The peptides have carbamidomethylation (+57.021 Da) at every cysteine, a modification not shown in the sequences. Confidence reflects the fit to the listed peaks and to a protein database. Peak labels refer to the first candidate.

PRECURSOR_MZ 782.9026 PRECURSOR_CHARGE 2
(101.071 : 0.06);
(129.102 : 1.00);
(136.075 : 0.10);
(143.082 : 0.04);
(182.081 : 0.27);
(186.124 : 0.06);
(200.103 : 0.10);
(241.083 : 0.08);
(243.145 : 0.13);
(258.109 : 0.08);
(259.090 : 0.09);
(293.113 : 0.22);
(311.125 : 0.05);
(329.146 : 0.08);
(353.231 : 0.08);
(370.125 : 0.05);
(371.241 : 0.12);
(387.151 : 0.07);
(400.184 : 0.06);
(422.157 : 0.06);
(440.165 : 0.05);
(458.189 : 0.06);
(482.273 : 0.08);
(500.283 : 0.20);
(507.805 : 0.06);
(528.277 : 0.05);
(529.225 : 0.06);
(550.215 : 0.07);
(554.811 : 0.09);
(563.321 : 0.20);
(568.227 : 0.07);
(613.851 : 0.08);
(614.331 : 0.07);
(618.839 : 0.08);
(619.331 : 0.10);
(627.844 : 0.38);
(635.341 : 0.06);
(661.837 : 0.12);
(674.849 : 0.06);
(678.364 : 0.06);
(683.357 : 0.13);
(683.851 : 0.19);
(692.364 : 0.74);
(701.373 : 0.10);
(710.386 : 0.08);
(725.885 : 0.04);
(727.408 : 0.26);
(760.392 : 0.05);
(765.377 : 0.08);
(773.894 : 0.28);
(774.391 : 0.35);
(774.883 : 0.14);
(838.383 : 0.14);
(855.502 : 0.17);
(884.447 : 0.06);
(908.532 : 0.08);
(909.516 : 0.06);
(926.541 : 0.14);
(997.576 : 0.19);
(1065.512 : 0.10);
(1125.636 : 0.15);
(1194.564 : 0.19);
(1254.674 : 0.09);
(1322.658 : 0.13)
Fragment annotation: y1 = 182.08; y2 = 311.13; y3 = 440.17; y4 = 568.23; y7 = 838.38; y9 = 1065.51; y10 = 1194.56; y11 = 1322.66; y11++ = 661.84; y12++ = 725.89; b3 = 243.15; b4 = 371.24; b5 = 500.28; b6 = 614.33; b7 = 727.41; b8 = 855.50; b9 = 926.54; b10 = 997.58; b11 = 1125.64; b11++ = 563.32; b12 = 1254.67; b12++ = 627.84; b13++ = 692.36; y2-H2O = 293.11; y3-H2O = 422.16; y4-H2O = 550.22; b4-H2O = 353.23; b5-H2O = 482.27; b7-NH3 = 710.39; b9-H2O = 908.53; b9-NH3 = 909.52; b11-NH3++ = 554.81; b12-H2O++ = 618.84; b12-NH3++ = 619.33; b13-H2O++ = 683.36; b13-NH3++ = 683.85; parent-H2O++ = 773.89; parent-NH3++ = 774.39; internal AA = 143.08; internal GK = 186.12; internal AQ = 200.10; internal EE-H2O = 241.08; internal QE = 258.11; internal EE = 259.09; internal AQE = 329.15; internal QEE = 387.15; internal AAQE = 400.18; internal AQEE = 458.19; Imm-Q = 101.07; Imm-Y = 136.08
Peptide call: GGKKENLKAAQEEY
Confidence: confident
Theoretical neutral mass: 1563.7893 Da
Cleavages seen: 12 of 13
From protein: Fructose-bisphosphate aldolase A (ALDOA, P04075)
Species: Homo sapiens
Precursor neutral mass: 1563.791 Da

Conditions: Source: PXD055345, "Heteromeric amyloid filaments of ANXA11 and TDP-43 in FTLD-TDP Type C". Material from Homo sapiens was analysed. Experimental condition: material: prefrontal cortex, sarkosyl-insoluble filament extract; clinical group: FTLD-TDP type C; extract: sarkosyl-insoluble, chymotrypsin digest; fraction: 1. For digestion, chymotrypsin was used. Instrument: Q Exactive Plus, HCD.